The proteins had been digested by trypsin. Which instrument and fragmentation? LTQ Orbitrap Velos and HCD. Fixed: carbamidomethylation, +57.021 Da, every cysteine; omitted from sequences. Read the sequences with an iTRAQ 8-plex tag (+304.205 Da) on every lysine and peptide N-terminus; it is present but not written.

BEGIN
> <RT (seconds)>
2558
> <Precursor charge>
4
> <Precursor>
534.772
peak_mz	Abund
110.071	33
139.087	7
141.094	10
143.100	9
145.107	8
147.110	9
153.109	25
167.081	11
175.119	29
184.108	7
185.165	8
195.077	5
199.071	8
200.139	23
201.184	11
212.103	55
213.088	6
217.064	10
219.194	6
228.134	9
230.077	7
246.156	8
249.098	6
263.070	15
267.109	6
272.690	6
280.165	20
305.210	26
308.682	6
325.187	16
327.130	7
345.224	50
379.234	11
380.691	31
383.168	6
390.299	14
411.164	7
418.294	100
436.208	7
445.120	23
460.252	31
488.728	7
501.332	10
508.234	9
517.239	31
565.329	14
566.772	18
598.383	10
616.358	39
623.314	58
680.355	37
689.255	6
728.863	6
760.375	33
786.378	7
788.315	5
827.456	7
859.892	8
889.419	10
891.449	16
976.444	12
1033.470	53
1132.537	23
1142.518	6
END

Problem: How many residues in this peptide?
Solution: Length: 16 residues.

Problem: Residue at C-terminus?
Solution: The residue is arginine (R).

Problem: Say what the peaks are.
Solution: 418.294 is b_1, 623.314 is y_5, 212.103 is int PN, 1033.470 is y_9, 345.224 is y_3, 616.358 is b_3-64, 680.355 is b_3, 760.375 is y_6, 110.071 is imm(H), 517.239 is y_9^2+, 380.691 is y_6^2+, 460.252 is y_4, 175.119 is y_1, 305.210 is cleaved tag, 1132.537 is y_10, 200.139 is int NI-28, 566.772 is y_10^2+, 325.187 is int PNI, 891.449 is b_5, 263.070 is int M[Oxidation]D, 390.299 is a_1, 565.329 is b_2, 976.444 is y_8, 889.419 is y_7, 501.332 is b_2-64, 228.134 is int NI, 508.234 is y_9-18^2+, 859.892 is y_15^2+, 246.156 is y_2, 488.728 is y_8^2+, 411.164 is int GSEH, 184.108 is int PN-28, 436.208 is y_7-18^2+, 327.130 is int DPN, 827.456 is b_5-64, 786.378 is y_14^2+, 249.098 is int EH-18, 213.088 is int DP, 728.863 is y_13^2+, 267.109 is int EH

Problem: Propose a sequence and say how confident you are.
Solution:
  IM[Oxidation]DPNIVGSEHYDVAR | 99%

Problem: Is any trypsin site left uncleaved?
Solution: No missed cleavages.

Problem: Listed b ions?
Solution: b1, b2, b3 and b5.

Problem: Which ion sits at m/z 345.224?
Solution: m/z 345.224 is y_3: the last 3 residues (VAR), charge 1+.